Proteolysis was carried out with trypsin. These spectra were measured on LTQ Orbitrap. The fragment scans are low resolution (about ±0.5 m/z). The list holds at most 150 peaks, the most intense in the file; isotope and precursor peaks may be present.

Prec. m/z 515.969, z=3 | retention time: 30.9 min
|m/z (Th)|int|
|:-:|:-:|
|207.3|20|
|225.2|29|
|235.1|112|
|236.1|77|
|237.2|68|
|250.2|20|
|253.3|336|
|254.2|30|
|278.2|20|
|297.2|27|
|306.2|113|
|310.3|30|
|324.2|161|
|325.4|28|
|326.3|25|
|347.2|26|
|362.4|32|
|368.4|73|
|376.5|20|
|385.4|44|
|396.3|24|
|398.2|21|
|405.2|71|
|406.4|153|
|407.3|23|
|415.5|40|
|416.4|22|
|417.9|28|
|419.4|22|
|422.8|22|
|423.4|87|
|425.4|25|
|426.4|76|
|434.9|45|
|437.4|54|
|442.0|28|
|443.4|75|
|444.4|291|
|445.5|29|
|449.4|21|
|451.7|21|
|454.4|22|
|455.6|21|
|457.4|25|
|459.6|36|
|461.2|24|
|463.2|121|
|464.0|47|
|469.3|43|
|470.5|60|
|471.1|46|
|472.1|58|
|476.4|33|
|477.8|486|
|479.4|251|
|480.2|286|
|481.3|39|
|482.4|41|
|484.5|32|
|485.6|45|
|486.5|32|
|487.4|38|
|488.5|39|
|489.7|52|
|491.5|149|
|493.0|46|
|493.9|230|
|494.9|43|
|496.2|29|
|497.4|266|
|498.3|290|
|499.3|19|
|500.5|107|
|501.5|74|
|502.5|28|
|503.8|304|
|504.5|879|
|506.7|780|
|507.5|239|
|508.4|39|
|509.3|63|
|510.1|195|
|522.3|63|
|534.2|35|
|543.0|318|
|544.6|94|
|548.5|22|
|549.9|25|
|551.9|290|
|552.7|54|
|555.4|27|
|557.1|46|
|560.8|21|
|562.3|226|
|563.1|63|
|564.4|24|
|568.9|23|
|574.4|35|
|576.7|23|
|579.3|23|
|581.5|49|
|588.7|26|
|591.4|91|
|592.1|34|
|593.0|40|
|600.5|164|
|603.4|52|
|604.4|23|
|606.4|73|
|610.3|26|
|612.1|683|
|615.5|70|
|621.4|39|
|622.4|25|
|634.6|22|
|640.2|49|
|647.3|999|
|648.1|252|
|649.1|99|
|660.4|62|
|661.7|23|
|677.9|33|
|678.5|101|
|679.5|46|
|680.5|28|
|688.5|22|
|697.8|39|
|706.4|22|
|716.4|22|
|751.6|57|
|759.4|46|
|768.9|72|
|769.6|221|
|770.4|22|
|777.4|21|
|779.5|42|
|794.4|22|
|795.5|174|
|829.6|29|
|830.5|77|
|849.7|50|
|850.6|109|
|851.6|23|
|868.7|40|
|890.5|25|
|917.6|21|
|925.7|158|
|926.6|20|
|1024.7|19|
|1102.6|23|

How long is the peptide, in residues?
Length: 14 residues.

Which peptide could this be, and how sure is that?
#1 DHAVVVGVYR(+6)PPPK(+6), 99%

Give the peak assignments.
647.3 is y12^2+, 612.1 is y11^2+, 477.8 is y13^3+, 253.3 is b2, 543.0 is b10-H2O^2+, 444.4 is y4, 551.9 is b10^2+, 562.3 is y10^2+, 769.6 is y6, 510.1 is prec-H2O^3+, 600.5 is b11^2+, 324.2 is b3, 925.7 is y8, 463.2 is y8^2+, 306.2 is b3-H2O, 235.1 is b2-H2O, 678.5 is b7, 591.4 is b11-H2O^2+, 423.4 is b4, 606.4 is y5, 522.3 is b5, 679.5 is b7 13C, 868.7 is y7, 621.4 is b6, 445.5 is y4 13C, 347.2 is y3, 1102.6 is b10, 777.4 is b8, 926.6 is y8 13C, 250.2 is y2, 1024.7 is y9

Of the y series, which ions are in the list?
y2, y3, y4, y5, y6, y7, y8, y9, y10, y11, y12 and y13.

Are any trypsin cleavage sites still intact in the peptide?
No missed sites.

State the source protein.
RNA 2'-O-methyltransferase FBLL1 (Fbll1, Q80WS3), residues 299 to 312; the same sequence is also encoded elsewhere (other genes: 1).

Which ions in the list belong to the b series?
b2, b3, b4, b5, b6, b7, b8, b10 and b11.